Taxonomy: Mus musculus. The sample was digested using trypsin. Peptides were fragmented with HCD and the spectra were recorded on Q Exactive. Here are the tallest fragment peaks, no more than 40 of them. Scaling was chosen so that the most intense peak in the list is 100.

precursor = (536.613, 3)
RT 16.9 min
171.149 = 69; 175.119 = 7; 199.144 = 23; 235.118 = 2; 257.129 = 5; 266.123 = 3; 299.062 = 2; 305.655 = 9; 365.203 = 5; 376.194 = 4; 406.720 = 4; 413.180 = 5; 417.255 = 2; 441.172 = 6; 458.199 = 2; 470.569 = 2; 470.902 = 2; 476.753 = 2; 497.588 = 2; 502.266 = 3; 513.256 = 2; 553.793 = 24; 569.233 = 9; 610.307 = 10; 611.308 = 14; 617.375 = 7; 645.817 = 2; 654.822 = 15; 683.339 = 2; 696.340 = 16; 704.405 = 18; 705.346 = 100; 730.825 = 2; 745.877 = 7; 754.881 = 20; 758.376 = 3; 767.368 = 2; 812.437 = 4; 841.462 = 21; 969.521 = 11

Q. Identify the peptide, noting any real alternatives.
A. VVTSDHQHSSLK[+114.0429]R
Confidence: confident, 99%
Other possibilities: none

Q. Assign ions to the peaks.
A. 171.15 -> a2+, 175.12 -> y1+, 199.14 -> b2+, 266.12 -> HQ internal, 417.26 -> y2+, 441.17 -> TSDH internal, 470.57 -> y11+++, 470.90 -> y11+++ M+1, 476.75 -> y7-NH3++, 553.79 -> y8++, 611.31 -> y9++, 617.38 -> y4+, 645.82 -> y10-H2O++, 654.82 -> y10++, 696.34 -> y11-H2O++, 704.41 -> y5+, 705.35 -> y11++, 745.88 -> y12-H2O++, 754.88 -> y12++, 767.37 -> b7+, 841.46 -> y6+, 969.52 -> y7+